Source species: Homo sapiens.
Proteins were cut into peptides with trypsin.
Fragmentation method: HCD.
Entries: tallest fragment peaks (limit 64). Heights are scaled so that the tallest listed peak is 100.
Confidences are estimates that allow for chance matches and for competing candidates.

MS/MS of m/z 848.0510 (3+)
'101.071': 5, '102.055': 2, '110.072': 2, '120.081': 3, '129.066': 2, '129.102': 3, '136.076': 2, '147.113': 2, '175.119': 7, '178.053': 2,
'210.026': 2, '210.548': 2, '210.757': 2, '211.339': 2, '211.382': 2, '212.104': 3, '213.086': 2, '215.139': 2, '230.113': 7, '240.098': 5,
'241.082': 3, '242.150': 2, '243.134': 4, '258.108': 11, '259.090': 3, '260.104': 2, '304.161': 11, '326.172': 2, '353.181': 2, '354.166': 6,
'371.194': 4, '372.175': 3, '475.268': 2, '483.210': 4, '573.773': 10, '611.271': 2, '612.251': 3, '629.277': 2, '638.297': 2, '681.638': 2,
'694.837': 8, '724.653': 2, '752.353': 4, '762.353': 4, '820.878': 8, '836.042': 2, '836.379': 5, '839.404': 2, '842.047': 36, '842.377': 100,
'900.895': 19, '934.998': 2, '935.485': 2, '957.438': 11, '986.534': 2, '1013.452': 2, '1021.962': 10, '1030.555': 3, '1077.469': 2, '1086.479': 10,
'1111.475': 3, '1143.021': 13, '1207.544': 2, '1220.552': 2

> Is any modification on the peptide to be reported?
Yes, it has carbamidomethylation on C7.

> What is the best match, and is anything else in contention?
1. QELEEIC(cam)HDLEARVEEEEER (99%)

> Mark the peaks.
mz,ion
101.071,a(1)
102.055,Imm-E
110.072,Imm-H
175.119,y(1)
215.139,internal EL-28
230.113,a(2)
240.098,b(2)-18
241.082,b(2)-17
243.134,internal EL
258.108,b(2)
259.090,internal EE
304.161,y(2)
353.181,b(3)-18
354.166,b(3)-17
371.194,b(3)
372.175,internal ELE
483.210,b(4)-17
573.773,y(9)^2+
611.271,b(5)-18
612.251,b(5)-17
629.277,b(5)
638.297,y(10)^2+
694.837,y(11)^2+
724.653,y(17)^3+
752.353,y(12)^2+
762.353,y(18)^3+
820.878,y(13)^2+
842.047,precursor-18^3+
842.377,precursor-17^3+
900.895,y(14)^2+
957.438,y(15)^2+
1013.452,y(16)-17^2+
1021.962,y(16)^2+
1077.469,y(17)-18^2+
1086.479,y(17)^2+
1111.475,b(18)-17^2+
1143.021,y(18)^2+
1207.544,y(19)^2+